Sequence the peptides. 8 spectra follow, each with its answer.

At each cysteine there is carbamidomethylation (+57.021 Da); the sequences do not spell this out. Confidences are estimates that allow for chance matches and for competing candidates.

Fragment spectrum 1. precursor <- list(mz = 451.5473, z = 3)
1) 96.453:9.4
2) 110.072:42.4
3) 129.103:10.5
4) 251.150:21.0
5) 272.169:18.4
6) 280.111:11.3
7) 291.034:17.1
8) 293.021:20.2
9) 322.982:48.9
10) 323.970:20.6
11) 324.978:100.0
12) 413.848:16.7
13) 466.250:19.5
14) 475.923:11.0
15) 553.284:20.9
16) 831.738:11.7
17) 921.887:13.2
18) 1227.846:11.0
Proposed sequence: IHCFNQSGHPR
Confidence: 90%
Calculated mass: 1351.6204 Da | Species: Nematostella vectensis | Precursor neutral mass: 1351.620 Da
Ion assignments:
m/z 110.072: imm. H
m/z 251.150: b_2
m/z 553.284: y_5
m/z 466.250: y_4
m/z 272.169: y_2

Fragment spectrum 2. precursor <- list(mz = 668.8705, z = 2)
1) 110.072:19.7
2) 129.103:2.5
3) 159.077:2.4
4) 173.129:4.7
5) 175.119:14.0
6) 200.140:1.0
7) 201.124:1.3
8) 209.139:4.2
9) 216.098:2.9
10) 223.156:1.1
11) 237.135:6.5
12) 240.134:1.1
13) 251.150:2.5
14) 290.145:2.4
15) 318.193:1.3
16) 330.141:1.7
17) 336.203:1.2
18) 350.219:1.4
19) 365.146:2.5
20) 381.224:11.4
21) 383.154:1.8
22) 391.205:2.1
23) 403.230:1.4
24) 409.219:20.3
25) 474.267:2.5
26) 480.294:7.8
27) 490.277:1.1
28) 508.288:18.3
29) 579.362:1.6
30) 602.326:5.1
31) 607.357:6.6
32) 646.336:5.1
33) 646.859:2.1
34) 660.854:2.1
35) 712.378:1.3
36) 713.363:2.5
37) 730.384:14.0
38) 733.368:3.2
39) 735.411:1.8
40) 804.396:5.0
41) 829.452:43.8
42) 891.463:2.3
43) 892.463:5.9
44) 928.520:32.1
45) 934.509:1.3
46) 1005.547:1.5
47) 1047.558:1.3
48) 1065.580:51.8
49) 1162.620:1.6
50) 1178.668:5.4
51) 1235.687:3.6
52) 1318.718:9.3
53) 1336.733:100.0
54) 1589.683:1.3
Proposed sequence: TGLHVVQQALDR
Confidence: 99%
Calculated mass: 1335.7259 Da | Species: Nematostella vectensis | Precursor neutral mass: 1335.726 Da
Ion assignments:
m/z 1336.733: p
m/z 1065.580: y_9
m/z 829.452: y_7
m/z 928.520: y_8
m/z 409.219: b_4
m/z 110.072: imm. H
m/z 508.288: b_5
m/z 175.119: y_1
m/z 730.384: y_6
m/z 381.224: a_4
m/z 480.294: a_5
m/z 607.357: b_6
m/z 237.135: internal HV
m/z 1178.668: y_10
m/z 602.326: y_5
m/z 209.139: internal HV-CO
m/z 1235.687: y_11
m/z 474.267: y_4
m/z 251.150: internal LH
m/z 713.363: y_6-NH3
m/z 159.077: b_2
m/z 290.145: y_2
m/z 391.205: b_4-H2O
m/z 735.411: b_7
m/z 579.362: a_6
m/z 1162.620: b_11
m/z 403.230: y_3
m/z 350.219: internal LHV
m/z 712.378: y_6-H2O
m/z 934.509: b_9
m/z 336.203: internal HVV
m/z 223.156: internal LH-CO
m/z 490.277: b_5-H2O

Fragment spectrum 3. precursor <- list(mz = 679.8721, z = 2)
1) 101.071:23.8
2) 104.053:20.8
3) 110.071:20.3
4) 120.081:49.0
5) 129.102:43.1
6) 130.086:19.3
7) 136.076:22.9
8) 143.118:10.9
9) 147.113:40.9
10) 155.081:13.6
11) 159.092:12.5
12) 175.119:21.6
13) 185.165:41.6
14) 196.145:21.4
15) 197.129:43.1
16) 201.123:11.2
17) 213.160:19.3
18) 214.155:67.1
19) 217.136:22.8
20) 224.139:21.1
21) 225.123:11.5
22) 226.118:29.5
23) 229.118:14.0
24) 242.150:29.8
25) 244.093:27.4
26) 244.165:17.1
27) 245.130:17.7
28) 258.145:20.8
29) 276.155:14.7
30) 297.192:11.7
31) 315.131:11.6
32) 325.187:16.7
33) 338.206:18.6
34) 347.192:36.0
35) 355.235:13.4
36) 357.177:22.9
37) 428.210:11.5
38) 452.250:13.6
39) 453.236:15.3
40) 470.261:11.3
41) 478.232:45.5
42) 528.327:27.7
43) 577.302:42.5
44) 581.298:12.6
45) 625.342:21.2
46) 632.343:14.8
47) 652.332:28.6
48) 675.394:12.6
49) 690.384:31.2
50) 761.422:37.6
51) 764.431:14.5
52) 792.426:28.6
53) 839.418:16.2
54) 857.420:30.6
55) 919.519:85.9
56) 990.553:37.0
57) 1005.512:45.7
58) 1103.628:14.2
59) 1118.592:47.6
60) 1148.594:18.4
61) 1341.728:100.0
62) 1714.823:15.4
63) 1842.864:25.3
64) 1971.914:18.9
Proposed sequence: QLLDQAIVMAEK
Confidence: 99%
Calculated mass: 1357.7275 Da | Species: Nematostella vectensis | Precursor neutral mass: 1357.730 Da
Ion assignments:
m/z 214.155: a_2
m/z 478.232: y_4
m/z 129.102: y_1-H2O
m/z 577.302: y_5
m/z 147.113: y_1
m/z 761.422: y_7
m/z 347.192: y_3
m/z 690.384: y_6
m/z 242.150: b_2
m/z 652.332: b_6-NH3
m/z 101.071: a_1
m/z 357.177: internal LDQ
m/z 224.139: b_2-H2O
m/z 104.053: imm. M
m/z 258.145: y_2-H2O
m/z 130.086: y_1-NH3
m/z 338.206: b_3-NH3
m/z 453.236: b_4-NH3
m/z 276.155: y_2
m/z 764.431: b_7-H2O
m/z 452.250: b_4-H2O
m/z 355.235: b_3
m/z 581.298: b_5-NH3
m/z 315.131: internal DQA
m/z 225.123: b_2-NH3
m/z 470.261: b_4

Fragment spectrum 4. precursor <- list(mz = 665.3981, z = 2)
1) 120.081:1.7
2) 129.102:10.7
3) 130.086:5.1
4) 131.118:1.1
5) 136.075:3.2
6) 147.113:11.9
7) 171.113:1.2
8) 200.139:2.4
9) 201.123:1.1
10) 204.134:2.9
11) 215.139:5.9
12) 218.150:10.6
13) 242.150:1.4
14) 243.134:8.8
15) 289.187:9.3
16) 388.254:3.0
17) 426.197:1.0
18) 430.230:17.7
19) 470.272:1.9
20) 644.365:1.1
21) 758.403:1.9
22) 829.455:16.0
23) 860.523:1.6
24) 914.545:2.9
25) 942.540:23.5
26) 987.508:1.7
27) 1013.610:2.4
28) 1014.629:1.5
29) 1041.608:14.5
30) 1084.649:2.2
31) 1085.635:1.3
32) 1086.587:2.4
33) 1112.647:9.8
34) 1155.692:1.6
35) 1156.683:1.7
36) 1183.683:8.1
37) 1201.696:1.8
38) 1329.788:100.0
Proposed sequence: [Acetyl]-ALSRPVYIVAAK
Confidence: 99%
Calculated mass: 1328.7816 Da | Species: Nematostella vectensis | Precursor neutral mass: 1328.782 Da
Ion assignments:
m/z 1329.788: p
m/z 942.540: b_8
m/z 829.455: b_7
m/z 1041.608: b_9
m/z 147.113: y_1
m/z 129.102: y_1-H2O
m/z 218.150: y_2
m/z 1112.647: b_10
m/z 289.187: y_3
m/z 1183.683: b_11
m/z 130.086: y_1-NH3
m/z 136.075: imm. Y
m/z 388.254: y_4
m/z 914.545: a_8
m/z 1013.610: a_9
m/z 200.139: y_2-H2O
m/z 1084.649: a_10
m/z 470.272: b_4
m/z 1155.692: a_11
m/z 860.523: y_8
m/z 242.150: internal VAA
m/z 171.113: internal VA
m/z 201.123: y_2-NH3

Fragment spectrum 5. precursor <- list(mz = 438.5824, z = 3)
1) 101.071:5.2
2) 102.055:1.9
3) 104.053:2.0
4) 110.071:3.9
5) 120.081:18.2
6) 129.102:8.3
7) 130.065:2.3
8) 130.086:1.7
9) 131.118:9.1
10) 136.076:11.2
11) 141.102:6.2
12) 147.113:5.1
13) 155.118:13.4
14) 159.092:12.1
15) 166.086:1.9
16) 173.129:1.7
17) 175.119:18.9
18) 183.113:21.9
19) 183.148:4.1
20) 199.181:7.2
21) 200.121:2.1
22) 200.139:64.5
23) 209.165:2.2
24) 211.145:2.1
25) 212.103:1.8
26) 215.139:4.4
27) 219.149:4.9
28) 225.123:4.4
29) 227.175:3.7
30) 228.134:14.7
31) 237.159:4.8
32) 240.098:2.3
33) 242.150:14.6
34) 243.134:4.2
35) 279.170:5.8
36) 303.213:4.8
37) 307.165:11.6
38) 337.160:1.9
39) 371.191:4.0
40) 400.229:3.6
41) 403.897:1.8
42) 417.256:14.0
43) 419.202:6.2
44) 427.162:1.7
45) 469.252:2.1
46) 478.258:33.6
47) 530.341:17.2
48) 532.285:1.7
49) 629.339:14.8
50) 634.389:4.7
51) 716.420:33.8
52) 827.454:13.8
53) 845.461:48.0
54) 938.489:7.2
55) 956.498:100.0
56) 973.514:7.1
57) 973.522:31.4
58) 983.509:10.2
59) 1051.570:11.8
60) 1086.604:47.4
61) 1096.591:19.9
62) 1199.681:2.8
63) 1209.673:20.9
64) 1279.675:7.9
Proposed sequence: NLIQEWLNKR
Confidence: 99%
Calculated mass: 1312.7252 Da | Species: Nematostella vectensis | Precursor neutral mass: 1312.725 Da
Ion assignments:
m/z 956.498: y_7-NH3
m/z 200.139: a_2
m/z 845.461: y_6
m/z 1086.604: y_8
m/z 716.420: y_5
m/z 478.258: y_7-H2O++
m/z 973.522: y_7
m/z 175.119: y_1
m/z 530.341: y_4
m/z 228.134: b_2
m/z 242.150: internal IQ
m/z 417.256: y_3
m/z 827.454: y_6-H2O
m/z 159.092: imm. W
m/z 199.181: internal LI-CO
m/z 101.071: imm. Q
m/z 303.213: y_2
m/z 371.191: internal IQE
m/z 227.175: internal LI
m/z 400.229: y_3-NH3
m/z 1199.681: y_9
m/z 102.055: imm. E

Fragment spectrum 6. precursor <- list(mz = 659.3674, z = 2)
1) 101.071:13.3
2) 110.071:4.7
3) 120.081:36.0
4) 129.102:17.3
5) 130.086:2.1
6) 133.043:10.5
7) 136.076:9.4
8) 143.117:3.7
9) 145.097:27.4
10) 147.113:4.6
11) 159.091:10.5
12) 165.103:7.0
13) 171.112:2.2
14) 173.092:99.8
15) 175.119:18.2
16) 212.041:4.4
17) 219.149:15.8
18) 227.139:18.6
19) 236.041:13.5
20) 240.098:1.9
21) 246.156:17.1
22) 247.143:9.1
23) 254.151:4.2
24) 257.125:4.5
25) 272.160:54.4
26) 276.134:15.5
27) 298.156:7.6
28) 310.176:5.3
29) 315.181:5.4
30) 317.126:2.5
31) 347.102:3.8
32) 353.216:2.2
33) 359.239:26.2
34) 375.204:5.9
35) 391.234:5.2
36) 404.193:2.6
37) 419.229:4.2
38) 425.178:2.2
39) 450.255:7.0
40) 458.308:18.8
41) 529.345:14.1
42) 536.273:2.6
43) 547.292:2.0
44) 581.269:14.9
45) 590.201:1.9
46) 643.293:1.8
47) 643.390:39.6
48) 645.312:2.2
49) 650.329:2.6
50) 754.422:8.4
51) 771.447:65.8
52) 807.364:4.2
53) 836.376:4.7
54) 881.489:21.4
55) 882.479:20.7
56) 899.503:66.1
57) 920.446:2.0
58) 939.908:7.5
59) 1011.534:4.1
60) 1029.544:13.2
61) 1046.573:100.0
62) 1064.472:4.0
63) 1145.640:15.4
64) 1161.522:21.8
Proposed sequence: TAVFQQNAVLAR
Confidence: 99%
Calculated mass: 1316.7201 Da | Species: Nematostella vectensis | Precursor neutral mass: 1316.720 Da
Ion assignments:
m/z 1046.573: y_9
m/z 173.092: b_2
m/z 899.503: y_8
m/z 771.447: y_7
m/z 272.160: b_3
m/z 643.390: y_6
m/z 120.081: imm. F
m/z 145.097: a_2
m/z 359.239: y_3
m/z 882.479: y_8-NH3
m/z 458.308: y_4
m/z 175.119: y_1
m/z 246.156: y_2
m/z 219.149: internal VF-CO
m/z 276.134: internal FQ
m/z 1145.640: y_10
m/z 529.345: y_5
m/z 101.071: imm. Q
m/z 1029.544: y_9-NH3
m/z 247.143: internal VF
m/z 754.422: y_7-NH3
m/z 450.255: y_8++
m/z 375.204: internal VFQ
m/z 391.234: a_4
m/z 257.125: internal QQ
m/z 254.151: b_3-H2O
m/z 419.229: b_4
m/z 143.117: internal AV-CO
m/z 404.193: internal FQQ
m/z 171.112: internal AV
m/z 547.292: b_5

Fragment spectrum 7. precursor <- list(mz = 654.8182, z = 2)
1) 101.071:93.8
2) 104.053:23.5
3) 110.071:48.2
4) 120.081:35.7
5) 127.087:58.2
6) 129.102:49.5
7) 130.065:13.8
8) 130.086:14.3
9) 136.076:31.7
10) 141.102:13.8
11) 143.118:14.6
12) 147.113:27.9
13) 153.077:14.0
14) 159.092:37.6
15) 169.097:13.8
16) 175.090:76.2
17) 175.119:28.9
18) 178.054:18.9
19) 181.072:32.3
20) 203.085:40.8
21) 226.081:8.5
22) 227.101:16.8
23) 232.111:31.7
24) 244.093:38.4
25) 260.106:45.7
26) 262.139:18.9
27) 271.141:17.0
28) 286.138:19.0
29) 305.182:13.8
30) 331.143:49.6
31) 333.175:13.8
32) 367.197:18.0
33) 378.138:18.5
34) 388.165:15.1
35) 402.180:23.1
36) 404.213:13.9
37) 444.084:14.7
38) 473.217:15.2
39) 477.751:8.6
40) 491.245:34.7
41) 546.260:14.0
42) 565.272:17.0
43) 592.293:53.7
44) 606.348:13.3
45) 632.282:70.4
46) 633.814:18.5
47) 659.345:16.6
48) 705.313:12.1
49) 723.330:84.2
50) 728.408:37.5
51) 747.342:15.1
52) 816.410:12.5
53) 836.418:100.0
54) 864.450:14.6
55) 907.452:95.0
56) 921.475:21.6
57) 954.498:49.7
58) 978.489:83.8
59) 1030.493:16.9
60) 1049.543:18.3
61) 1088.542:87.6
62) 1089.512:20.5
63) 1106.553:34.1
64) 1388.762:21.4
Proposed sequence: AMQAALMTSAADK
Confidence: 99%
Calculated mass: 1307.6214 Da | Species: Nematostella vectensis | Precursor neutral mass: 1307.622 Da
Ion assignments:
m/z 836.418: y_8
m/z 907.452: y_9
m/z 101.071: imm. Q
m/z 1088.542: y_11-H2O
m/z 723.330: y_7
m/z 978.489: y_10
m/z 175.090: a_2
m/z 592.293: y_6
m/z 331.143: b_3
m/z 129.102: y_1-H2O
m/z 260.106: internal MQ
m/z 203.085: b_2
m/z 491.245: y_5
m/z 1106.553: y_11
m/z 232.111: internal MQ-CO
m/z 147.113: y_1
m/z 104.053: imm. M
m/z 402.180: b_4
m/z 1089.512: y_11-NH3
m/z 262.139: y_2
m/z 271.141: internal QAA
m/z 473.217: b_5
m/z 130.086: y_1-NH3
m/z 404.213: y_4
m/z 333.175: y_3

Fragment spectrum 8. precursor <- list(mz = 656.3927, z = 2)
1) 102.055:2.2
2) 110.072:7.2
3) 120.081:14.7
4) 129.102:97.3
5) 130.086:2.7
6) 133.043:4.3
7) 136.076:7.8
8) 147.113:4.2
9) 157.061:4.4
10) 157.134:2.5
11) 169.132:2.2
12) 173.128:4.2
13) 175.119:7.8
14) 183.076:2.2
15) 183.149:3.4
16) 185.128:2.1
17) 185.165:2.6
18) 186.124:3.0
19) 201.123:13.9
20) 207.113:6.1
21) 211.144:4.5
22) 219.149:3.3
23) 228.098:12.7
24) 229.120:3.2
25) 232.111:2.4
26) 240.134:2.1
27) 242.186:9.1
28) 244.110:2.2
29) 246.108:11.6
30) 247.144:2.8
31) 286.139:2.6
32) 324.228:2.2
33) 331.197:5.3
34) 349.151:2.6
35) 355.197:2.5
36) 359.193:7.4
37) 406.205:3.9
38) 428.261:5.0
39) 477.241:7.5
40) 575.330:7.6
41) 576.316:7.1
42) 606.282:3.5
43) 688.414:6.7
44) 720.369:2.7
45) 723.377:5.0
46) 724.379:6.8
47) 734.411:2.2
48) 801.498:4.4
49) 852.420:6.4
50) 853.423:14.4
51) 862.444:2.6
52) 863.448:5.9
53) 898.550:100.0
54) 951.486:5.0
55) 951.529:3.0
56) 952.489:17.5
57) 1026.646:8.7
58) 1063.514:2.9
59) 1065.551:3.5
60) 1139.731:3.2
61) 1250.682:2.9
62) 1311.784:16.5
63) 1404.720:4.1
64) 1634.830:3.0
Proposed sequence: GDIKPLIFPVGR
Confidence: 99%
Calculated mass: 1310.7711 Da | Species: Nematostella vectensis | Precursor neutral mass: 1310.771 Da
Ion assignments:
m/z 898.550: y_8
m/z 1311.784: p
m/z 120.081: imm. F
m/z 1026.646: y_9
m/z 175.119: y_1
m/z 575.330: y_5
m/z 688.414: y_6
m/z 428.261: y_4
m/z 801.498: y_7
m/z 1139.731: y_10
m/z 286.139: b_3
m/z 324.228: internal PLI

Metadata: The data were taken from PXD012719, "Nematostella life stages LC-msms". The sample was prepared from Nematostella vectensis. The digestion used trypsin. MS used: Q Exactive. The peak lists were processed by MaxQuant, which moves fragments of known charge to their 1+ m/z.